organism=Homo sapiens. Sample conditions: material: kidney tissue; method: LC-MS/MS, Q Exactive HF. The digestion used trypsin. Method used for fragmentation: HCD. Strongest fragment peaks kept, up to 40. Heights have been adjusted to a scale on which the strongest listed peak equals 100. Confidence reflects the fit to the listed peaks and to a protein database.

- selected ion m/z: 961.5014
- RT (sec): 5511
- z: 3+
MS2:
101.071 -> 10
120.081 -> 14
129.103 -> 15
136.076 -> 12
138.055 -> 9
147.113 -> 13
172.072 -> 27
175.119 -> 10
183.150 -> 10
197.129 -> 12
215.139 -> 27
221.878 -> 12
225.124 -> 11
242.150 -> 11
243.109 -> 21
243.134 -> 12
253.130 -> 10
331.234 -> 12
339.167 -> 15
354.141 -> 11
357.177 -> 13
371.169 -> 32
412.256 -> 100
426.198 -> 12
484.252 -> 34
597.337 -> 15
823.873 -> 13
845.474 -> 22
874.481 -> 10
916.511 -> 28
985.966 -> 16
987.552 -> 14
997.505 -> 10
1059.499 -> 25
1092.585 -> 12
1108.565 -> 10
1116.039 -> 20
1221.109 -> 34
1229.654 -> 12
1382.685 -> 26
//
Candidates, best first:
- [+43.0058]-QAQILASEAEKAEQINQAAGEASAVLAK, probability 90%
Explained intensity: 37% | Protein match: Stomatin-like protein 2, mitochondrial (STOML2, Q9UJZ1) | Location: 223-250 | Neutral mass: 2881.482 Da | Residues whose order the peaks leave open: A6-I15, N16-Q17, G20-V25, L26-A27
Marked peaks: 484.252 -> b4+; 371.169 -> b3+; 916.511 -> y10+; 172.072 -> b1+; 845.474 -> y9+; 243.109 -> b2+; 129.103 -> y1-H2O+; 597.337 -> b5+; 987.552 -> y11+; 147.113 -> y1+; 1229.654 -> y13+; 331.234 -> y3+; 354.141 -> b3-NH3+; 101.071 -> imm(Q)